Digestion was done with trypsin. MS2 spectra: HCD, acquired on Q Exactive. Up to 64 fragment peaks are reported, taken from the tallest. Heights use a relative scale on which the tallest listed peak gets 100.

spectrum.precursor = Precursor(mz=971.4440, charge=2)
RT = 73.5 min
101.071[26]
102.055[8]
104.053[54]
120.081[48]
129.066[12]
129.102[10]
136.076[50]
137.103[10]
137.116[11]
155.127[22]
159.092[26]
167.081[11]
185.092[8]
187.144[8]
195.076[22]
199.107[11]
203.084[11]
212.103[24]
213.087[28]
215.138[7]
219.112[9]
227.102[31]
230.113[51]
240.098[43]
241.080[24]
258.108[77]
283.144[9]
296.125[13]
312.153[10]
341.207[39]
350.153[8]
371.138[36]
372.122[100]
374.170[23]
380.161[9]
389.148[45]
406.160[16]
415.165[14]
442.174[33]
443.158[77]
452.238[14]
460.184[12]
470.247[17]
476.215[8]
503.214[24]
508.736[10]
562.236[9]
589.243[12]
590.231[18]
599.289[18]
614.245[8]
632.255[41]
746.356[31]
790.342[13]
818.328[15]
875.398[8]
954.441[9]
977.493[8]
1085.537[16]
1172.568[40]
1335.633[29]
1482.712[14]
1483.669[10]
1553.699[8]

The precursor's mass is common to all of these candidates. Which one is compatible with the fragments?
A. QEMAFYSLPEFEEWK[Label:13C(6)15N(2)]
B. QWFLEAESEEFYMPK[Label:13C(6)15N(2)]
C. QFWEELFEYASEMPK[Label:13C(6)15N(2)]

A: QEMAFYSLPEFEEWK[Label:13C(6)15N(2)].

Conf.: 99%
Explained peaks: 155.13 = y_1, 341.21 = y_2, 470.25 = y_3, 599.29 = y_4, 746.36 = y_5, 875.40 = y_6, 1085.54 = y_8, 1172.57 = y_9, 1335.63 = y_10, 1482.71 = y_11, 258.11 = b_2, 389.15 = b_3, 460.18 = b_4, 137.12 = y_1-H2O, 452.24 = y_3-H2O, 954.44 = y_7-H2O, 240.10 = b_2-H2O, 241.08 = b_2-NH3, 371.14 = b_3-H2O, 372.12 = b_3-NH3, 442.17 = b_4-H2O, 443.16 = b_4-NH3, 589.24 = b_5-H2O, 590.23 = b_5-NH3, 101.07 = a_1, 230.11 = a_2, 199.11 = internal-PE-CO, 203.08 = internal-MA, 219.11 = internal-AF, 227.10 = internal-PE, 350.15 = internal-MAF, 374.17 = internal-PEF, 406.16 = internal-EFE, 503.21 = internal-PEFE, 632.26 = internal-PEFEE, 818.33 = internal-PEFEEW, 102.06 = immonium E, 104.05 = immonium M, 120.08 = immonium F, 136.08 = immonium Y, 159.09 = immonium W